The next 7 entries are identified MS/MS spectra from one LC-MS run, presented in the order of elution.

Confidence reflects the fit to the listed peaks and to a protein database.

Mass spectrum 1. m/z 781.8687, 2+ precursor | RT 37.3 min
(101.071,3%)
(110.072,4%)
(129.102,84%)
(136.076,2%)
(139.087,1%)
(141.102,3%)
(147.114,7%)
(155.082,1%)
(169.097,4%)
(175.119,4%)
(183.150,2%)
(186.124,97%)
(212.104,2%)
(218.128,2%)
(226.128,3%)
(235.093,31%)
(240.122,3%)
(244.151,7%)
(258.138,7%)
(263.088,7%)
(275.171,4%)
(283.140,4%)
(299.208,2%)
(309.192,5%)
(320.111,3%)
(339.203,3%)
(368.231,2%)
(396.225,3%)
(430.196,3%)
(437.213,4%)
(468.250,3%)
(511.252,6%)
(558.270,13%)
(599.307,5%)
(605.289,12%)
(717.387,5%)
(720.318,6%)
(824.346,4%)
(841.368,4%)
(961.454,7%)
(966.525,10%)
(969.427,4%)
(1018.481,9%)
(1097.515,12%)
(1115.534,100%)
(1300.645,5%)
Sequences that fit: {"C(mmts)IGKPGGALDNSEQK": "99%"}
Mods: methylthio (MMTS) blocking on C1
Formula: C63H107N19O23S2
Monoisotopic mass: 1561.7229 Da
Precursor error: -0.0 ppm
Cleavages seen: 9 of 14
From protein: Mitochondrial import inner membrane translocase subunit (TIMM13, R4GGQ4)
Ions assigned: y11 = 1115.534 | int. GK = 186.124 | y1-H2O = 129.102 | a2 = 235.093 | y11²⁺ = 558.270 | y11-H2O = 1097.515 | y5 = 605.289 | y10 = 1018.481 | b2 = 263.088 | y1 = 147.114 | y9 = 961.454 | y6 = 720.318 | int. PGGALD = 511.252 | y13 = 1300.645 | int. PGGA = 283.140 | y2 = 275.171 | b4-H2O = 430.196 | int. PGGAL = 396.225 | Q immonium = 101.071 | b3 = 320.111 | int. PGG = 212.104 | int. IGK = 299.208 | int. PG = 155.082

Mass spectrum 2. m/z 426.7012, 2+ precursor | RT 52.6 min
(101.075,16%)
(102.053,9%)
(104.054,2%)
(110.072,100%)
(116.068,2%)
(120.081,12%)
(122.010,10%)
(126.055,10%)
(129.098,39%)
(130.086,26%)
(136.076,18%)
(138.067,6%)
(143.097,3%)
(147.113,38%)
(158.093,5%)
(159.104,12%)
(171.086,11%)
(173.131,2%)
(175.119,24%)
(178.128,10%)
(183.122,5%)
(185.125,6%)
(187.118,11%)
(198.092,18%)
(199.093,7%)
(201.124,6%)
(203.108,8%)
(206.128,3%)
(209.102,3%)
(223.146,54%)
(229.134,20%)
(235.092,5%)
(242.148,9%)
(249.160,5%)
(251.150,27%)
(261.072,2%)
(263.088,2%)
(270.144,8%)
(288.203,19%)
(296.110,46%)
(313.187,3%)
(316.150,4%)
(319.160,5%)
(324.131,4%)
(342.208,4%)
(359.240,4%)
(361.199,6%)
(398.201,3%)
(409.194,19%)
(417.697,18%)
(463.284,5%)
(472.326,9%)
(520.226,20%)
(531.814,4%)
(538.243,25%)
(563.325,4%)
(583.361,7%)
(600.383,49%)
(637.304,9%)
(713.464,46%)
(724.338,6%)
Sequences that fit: {"QSVELC(mmts)K": "99%"}
Mods: methylthio (MMTS) blocking on C6
Formula: C34H61N9O12S2
Monoisotopic mass: 851.3881 Da
Precursor error: -0.3 ppm
Cleavages seen: 6 of 6
Ions assigned: y2 = 296.110 | y1 = 147.113 | y1-NH3 = 130.086 | y4 = 538.243 | y4-H2O = 520.226 | y3 = 409.194 | p-H2O²⁺ = 417.697 | y5 = 637.304 | y6 = 724.338 | y5²⁺ = 319.160 | int. SVE = 316.150

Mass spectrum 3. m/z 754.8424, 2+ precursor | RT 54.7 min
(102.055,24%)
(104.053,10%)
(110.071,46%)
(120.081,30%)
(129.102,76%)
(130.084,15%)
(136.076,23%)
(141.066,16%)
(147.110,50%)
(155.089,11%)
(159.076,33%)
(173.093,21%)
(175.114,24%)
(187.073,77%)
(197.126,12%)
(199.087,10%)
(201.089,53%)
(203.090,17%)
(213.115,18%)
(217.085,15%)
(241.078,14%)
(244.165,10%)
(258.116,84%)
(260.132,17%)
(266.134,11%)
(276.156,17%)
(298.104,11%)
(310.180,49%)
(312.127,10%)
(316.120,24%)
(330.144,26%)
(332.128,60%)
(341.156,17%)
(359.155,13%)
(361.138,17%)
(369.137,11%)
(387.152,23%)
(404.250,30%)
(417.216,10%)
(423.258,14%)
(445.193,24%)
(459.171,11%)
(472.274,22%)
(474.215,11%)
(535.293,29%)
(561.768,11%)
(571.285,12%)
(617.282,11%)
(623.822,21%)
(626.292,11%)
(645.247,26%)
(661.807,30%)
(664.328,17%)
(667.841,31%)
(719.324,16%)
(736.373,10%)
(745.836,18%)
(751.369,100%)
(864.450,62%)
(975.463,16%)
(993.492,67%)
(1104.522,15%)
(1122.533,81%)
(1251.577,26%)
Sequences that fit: {"ADAEEEISEMKEK": "99%"}
Mods: none
Formula: C61H101N15O27S
Monoisotopic mass: 1507.6712 Da
Precursor error: -0.6 ppm
Cleavages seen: 12 of 12
From protein: Nucleosome assembly protein 1 like 1 (NAP1L1, A0A8V0YKB2)
Ions assigned: y6 = 751.369 | y9 = 1122.533 | b2 = 187.073 | y1-H2O = 129.102 | y8 = 993.492 | y7 = 864.450 | y1 = 147.110 | a2 = 159.076 | y11²⁺ = 661.807 | y3 = 404.250 | y4 = 535.293 | y10 = 1251.577 | b6 = 645.247 | E immonium = 102.055 | b4 = 387.152 | p-H2O²⁺ = 745.836 | y5 = 664.328 | y2 = 276.156 | y8-H2O = 975.463 | y12²⁺ = 719.324 | y9-H2O = 1104.522 | a4 = 359.155 | int. AEEE = 459.171 | y9²⁺ = 561.768 | y10-H2O²⁺ = 617.282 | y10²⁺ = 626.292 | b4-H2O = 369.137 | M immonium = 104.053

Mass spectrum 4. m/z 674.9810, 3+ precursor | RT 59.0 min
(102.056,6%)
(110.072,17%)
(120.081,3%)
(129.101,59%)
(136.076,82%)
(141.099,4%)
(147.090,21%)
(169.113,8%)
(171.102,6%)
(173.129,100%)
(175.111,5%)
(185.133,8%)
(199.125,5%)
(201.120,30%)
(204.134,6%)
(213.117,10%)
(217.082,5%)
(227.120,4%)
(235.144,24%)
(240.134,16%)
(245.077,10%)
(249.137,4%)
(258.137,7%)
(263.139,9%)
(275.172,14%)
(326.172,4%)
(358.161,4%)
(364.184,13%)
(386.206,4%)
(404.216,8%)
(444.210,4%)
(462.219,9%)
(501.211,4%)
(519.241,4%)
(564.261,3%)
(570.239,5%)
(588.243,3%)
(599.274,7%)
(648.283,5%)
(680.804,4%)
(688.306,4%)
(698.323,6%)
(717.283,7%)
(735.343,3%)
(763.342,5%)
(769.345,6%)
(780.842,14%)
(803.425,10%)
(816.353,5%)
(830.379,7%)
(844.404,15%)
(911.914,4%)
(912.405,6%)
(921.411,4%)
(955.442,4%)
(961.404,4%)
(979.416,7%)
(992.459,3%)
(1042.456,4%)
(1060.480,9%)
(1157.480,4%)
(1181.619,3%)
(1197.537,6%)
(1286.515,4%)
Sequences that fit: {"SLYVAEYHSEPVEDEKQ": "99%"}
Mods: none
Formula: C89H131N21O33
Monoisotopic mass: 2021.9218 Da
Precursor error: -0.3 ppm
Cleavages seen: 11 of 16
From protein: Probable ATP-dependent RNA helicase DDX6 (DDX6, Q5ZKB9)
Ions assigned: a2 = 173.129 | Y immonium = 136.076 | int. YV-CO = 235.144 | H immonium = 110.072 | y7 = 844.404 | y2 = 275.172 | y13²⁺ = 780.842 | b3 = 364.184 | int. ED = 245.077 | int. YV = 263.139 | y9 = 1060.480 | y3 = 404.216 | y14²⁺ = 830.379 | y10²⁺ = 599.274 | E immonium = 102.056 | y10 = 1197.537 | int. SE = 217.082 | int. PVEDE = 570.239 | y5 = 648.283 | int. EPV = 326.172 | y15²⁺ = 911.914 | y8-H2O = 955.442 | int. AEYH = 501.211 | y3-H2O = 386.206 | y4 = 519.241 | y11²⁺ = 680.804

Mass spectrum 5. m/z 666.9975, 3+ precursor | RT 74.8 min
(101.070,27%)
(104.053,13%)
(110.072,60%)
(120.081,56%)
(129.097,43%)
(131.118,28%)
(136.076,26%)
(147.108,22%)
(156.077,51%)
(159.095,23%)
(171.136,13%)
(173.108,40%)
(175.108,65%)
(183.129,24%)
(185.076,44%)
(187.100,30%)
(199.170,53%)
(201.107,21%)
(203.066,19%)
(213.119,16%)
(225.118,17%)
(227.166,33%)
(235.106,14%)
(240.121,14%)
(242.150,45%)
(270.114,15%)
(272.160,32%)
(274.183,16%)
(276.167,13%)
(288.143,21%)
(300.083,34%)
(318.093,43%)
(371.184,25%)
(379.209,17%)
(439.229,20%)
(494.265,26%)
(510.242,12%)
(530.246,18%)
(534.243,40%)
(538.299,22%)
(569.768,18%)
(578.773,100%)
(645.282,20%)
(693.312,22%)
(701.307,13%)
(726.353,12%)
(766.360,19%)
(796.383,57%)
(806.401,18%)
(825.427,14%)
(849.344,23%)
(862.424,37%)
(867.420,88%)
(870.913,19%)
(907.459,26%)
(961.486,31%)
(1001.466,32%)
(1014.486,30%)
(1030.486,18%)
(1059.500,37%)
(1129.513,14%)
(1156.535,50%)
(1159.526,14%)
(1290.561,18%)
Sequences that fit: {"ILETGETVPPLADEPSGHH": "90%"}
Mods: none
Formula: C87H135N23O31
Monoisotopic mass: 1997.9694 Da
Precursor error: +0.6 ppm
Cleavages seen: 5 of 18
From protein: NADH dehydrogenase [ubiquinone] 1 beta subcomplex subunit 6 (NDUFB6, E1BT94)
Ions assigned: y11²⁺ = 578.773 | H immonium = 110.072 | y1 = 156.077 | y11 = 1156.535 | y5 = 534.243 | y10 = 1059.500 | y8 = 849.344 | y6-H2O = 645.282 | y11-H2O²⁺ = 569.768 | y10²⁺ = 530.246 | b8-H2O = 825.427

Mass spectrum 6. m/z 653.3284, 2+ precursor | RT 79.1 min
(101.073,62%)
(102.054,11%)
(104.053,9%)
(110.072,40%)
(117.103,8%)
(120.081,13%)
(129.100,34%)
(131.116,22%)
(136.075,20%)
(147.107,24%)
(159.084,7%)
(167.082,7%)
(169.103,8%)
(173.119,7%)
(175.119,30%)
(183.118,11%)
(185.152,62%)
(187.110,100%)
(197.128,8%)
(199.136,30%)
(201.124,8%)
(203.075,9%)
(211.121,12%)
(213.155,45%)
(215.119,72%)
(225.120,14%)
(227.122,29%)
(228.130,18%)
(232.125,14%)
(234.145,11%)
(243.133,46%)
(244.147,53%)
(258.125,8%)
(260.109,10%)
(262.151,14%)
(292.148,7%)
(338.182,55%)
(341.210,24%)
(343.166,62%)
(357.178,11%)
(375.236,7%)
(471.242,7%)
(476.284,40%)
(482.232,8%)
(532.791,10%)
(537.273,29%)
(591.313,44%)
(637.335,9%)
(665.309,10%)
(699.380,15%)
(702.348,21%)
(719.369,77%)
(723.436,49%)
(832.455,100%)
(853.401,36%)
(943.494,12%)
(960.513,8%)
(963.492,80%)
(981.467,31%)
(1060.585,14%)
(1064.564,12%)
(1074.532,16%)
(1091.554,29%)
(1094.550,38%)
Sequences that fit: {"DVQMLQDTISR": "99%"}
Mods: none
Formula: C53H92N16O20S
Monoisotopic mass: 1304.6395 Da
Precursor error: +2.1 ppm
Cleavages seen: 9 of 10
From protein: Hsp90 co-chaperone Cdc37 (CDC37, O57476)
Ions assigned: a2 = 187.110 | y7 = 832.455 | y8 = 963.492 | y6 = 719.369 | b3 = 343.166 | Q immonium = 101.073 | y5 = 591.313 | y4 = 476.284 | y1 = 175.119 | y9 = 1091.554 | y9-H2O²⁺ = 537.273 | y6-NH3 = 702.348 | y9-NH3 = 1074.532 | y2 = 262.151 | int. LQD = 357.178 | M immonium = 104.053 | y3 = 375.236

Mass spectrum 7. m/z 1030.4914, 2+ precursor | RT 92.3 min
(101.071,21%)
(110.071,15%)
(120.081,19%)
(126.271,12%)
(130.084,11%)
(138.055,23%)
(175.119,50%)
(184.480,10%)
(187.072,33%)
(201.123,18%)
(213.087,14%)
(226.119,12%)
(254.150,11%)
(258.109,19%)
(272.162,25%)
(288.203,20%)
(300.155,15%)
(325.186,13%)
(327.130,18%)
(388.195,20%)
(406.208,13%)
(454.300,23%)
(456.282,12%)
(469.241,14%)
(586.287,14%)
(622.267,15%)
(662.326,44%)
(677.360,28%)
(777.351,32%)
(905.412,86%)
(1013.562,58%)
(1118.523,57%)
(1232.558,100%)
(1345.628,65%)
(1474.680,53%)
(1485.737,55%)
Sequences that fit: {"GEISAQELNNVQDNEMLR": "99%"}
Mods: none
Formula: C83H138N26O33S
Monoisotopic mass: 2058.9640 Da
Precursor error: +2.0 ppm
Cleavages seen: 11 of 17
From protein: Sodium/hydrogen exchanger (SLC9A6, A0A8V0YRU4)
Ions assigned: y10 = 1232.558 | y7 = 905.412 | y11 = 1345.628 | y9 = 1118.523 | y12 = 1474.680 | y1 = 175.119 | y5 = 662.326 | b2 = 187.072 | y6 = 777.351 | a3 = 272.162 | Q immonium = 101.071 | y2 = 288.203 | int. QE = 258.109 | int. IS = 201.123 | b3 = 300.155 | b6 = 586.287

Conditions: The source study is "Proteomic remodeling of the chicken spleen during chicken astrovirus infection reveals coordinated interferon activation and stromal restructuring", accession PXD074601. Material from Gallus gallus was analysed. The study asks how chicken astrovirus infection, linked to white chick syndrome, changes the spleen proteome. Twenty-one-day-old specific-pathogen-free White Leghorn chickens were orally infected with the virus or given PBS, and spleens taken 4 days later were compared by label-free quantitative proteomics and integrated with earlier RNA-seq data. Experimental condition: strain: specific-pathogen-free White Leghorn; material: spleen; time: 4 days post-infection. The peptides come from proteins digested with trypsin. Instrument = Q Exactive.